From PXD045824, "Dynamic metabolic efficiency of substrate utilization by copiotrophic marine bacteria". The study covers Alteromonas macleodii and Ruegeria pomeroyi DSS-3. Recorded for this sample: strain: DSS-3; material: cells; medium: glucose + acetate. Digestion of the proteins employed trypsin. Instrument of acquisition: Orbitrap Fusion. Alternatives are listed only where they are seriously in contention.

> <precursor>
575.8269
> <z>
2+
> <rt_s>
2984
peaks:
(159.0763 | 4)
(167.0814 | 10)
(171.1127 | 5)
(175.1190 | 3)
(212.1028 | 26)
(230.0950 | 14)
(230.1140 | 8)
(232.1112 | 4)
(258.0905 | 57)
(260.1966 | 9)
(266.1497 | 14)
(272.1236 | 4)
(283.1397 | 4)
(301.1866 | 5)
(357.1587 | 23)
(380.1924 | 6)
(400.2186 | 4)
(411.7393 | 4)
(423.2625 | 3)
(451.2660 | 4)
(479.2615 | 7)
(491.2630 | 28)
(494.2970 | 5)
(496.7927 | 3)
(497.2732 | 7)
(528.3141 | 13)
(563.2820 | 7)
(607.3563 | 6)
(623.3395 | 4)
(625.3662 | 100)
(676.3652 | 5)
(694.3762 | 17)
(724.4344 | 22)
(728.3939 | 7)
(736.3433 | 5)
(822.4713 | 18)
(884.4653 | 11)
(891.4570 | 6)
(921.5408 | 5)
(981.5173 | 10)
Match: GTAVKAEAYLK, 0.99
Mods: none
Chemical formula: C52H87N13O16
Calculated mass: 1149.6394 Da
Mass error: -0.1 ppm
Taxon: Ruegeria pomeroyi
Observed mass: 1149.639 Da
Fragment ions: y2 at 260.1966, y3 at 423.2625, y4 at 494.2970, y5 at 623.3395, y6 at 694.3762, y7 at 822.4713, y7++ at 411.7393, y8 at 921.5408, y9++ at 496.7927, b2 at 159.0763, b3 at 230.1140, b6 at 528.3141, b8 at 728.3939, b9 at 891.4570, y6-H2O at 676.3652, b3-H2O at 212.1028, int. AEA at 272.1236, int. KAEA at 400.2186
Probably co-isolated: AVPC(+57.02)VPPGQVK [z=2] - b2 at 171.1127, y6 at 625.3662, y7 at 724.4344, y8 at 884.4653, y9 at 981.5173